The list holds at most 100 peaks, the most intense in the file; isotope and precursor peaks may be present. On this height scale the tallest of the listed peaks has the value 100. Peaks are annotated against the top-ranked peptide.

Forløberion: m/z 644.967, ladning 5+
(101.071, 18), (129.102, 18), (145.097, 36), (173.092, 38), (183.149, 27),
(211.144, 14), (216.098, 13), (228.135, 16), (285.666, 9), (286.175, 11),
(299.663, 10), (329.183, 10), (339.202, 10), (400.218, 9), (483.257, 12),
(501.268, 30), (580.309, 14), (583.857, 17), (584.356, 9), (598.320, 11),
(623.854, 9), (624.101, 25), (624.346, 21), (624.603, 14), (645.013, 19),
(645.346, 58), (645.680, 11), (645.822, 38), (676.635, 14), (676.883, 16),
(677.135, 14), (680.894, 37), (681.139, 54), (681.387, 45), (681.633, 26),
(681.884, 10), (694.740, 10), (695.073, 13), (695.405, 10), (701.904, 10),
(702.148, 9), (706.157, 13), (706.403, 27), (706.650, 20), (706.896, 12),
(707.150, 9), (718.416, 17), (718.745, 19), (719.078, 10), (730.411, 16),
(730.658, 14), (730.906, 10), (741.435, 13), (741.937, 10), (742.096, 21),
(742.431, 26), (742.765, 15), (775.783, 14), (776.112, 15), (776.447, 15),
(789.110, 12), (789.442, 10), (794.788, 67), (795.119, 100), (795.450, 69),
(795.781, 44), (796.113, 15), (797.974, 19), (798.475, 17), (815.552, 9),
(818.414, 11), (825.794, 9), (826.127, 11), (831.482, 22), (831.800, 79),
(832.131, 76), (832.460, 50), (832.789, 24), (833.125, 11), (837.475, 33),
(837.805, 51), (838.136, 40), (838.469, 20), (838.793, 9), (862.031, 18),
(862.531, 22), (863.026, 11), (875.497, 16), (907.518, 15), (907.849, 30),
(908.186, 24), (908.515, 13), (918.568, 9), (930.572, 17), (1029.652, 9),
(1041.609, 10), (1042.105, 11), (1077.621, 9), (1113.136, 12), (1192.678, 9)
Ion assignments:
101.071 → imm Q
145.097 → a2
173.092 → b2
183.149 → internal PI-CO
211.144 → internal PI
216.098 → internal NT
228.135 → internal IN
286.175 → b3
329.183 → internal INT
339.202 → internal PIQ
400.218 → b4
483.257 → b5-H2O
501.268 → b5
580.309 → b6-H2O
583.857 → y10^2
584.356 → y10^2+i
598.320 → b6
694.740 → y18^3
695.073 → y18^3+i
695.405 → y18^3+2i
718.416 → y19^3
718.745 → y19^3+i
719.078 → y19^3+2i
741.435 → y13^2
741.937 → y13^2+i
742.096 → y20^3
742.431 → y20^3+i
742.765 → y20^3+2i
775.783 → y21^3
776.112 → y21^3+i
776.447 → y21^3+2i
794.788 → y22^3
795.119 → y22^3+i
795.450 → y22^3+2i
795.781 → y22^3+3i
797.974 → y14^2
798.475 → y14^2+i
815.552 → y7
837.475 → y23^3
837.805 → y23^3+i
838.136 → y23^3+2i
838.469 → y23^3+3i
862.031 → y15^2
862.531 → y15^2+i
863.026 → y15^2+2i
907.518 → y25^3
907.849 → y25^3+i
908.186 → y25^3+2i
908.515 → y25^3+3i
918.568 → y16^2
930.572 → y8
1029.652 → y9
1041.609 → y18^2
1042.105 → y18^2+i
Candidate sequences:
1. TAINTPIQGTAADMIKIAMIHVDKLLKGTR	confident, 99%
Modified residues: none | Calculated monoisotopic mass: 3219.7836 Da | Bond coverage: 19 of 29 | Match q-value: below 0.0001 | Measured neutral mass: 3219.799 Da | Order not fixed by the main ion series: T1-A2, D13-M14, A18-I20, K24-R30

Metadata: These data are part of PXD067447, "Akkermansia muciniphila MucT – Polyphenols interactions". The sample was sourced from Akkermansia muciniphila ATCC BAA-835. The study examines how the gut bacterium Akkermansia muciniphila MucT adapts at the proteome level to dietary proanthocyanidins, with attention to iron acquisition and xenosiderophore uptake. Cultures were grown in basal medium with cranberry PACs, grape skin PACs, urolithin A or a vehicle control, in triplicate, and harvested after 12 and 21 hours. The sample: strain: MucT (ATCC BAA-835); material: cells; medium: basal medium; treatment: vehicle control; time: 12 h. Digested with trypsin. MS instrument: Orbitrap Exploris 480 | fragmentation: HCD.